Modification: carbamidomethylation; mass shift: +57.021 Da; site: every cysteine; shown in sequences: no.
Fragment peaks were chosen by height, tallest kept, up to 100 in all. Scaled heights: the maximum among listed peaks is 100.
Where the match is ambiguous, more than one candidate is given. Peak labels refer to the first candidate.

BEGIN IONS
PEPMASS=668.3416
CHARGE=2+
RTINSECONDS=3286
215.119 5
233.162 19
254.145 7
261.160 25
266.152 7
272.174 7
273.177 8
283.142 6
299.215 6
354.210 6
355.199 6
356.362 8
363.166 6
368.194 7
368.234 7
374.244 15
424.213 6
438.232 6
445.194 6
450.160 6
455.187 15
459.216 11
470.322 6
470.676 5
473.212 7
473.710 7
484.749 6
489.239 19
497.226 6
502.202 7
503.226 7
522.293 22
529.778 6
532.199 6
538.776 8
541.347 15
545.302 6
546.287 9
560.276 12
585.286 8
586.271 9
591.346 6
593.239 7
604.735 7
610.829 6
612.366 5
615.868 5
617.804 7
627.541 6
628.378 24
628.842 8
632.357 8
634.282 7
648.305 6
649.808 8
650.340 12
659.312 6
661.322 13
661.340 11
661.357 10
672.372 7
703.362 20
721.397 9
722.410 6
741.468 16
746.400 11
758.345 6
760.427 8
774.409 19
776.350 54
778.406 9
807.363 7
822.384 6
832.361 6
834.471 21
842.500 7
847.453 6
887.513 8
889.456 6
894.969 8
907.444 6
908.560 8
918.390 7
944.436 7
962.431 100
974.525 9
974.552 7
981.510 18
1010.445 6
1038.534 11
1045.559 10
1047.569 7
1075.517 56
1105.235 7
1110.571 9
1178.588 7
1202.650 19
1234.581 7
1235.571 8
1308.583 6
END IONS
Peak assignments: 489.239 y4 | 560.276 y5 +A | 661.322 y6 +T | 776.350 y7 +D | 962.431 y8 +W | 1075.517 y9 +I | 261.160 b2 +FL | 374.244 b3 +I | 758.345 y7-H2O | 944.436 y8-H2O | 473.212 y8-NH3++ | 233.162 a2 | 473.710 y8-NH3++ isotope
Rank 1: FLIWDTAGQER
Confidence: 99%
Modified residues: none | Formula: C61H90N16O18 | Calculated mass: 1334.6619 Da | Share of listed intensity explained: 31% | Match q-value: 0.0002 | Precursor neutral mass: 1334.669 Da

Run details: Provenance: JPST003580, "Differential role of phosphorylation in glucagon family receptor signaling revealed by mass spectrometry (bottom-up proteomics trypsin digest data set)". Species of origin: Homo sapiens. Experimental condition: strain: FreeStyle 293-F; material: cells; treatment: vehicle (DMSO); time: 10 min. Proteolysis was carried out with trypsin.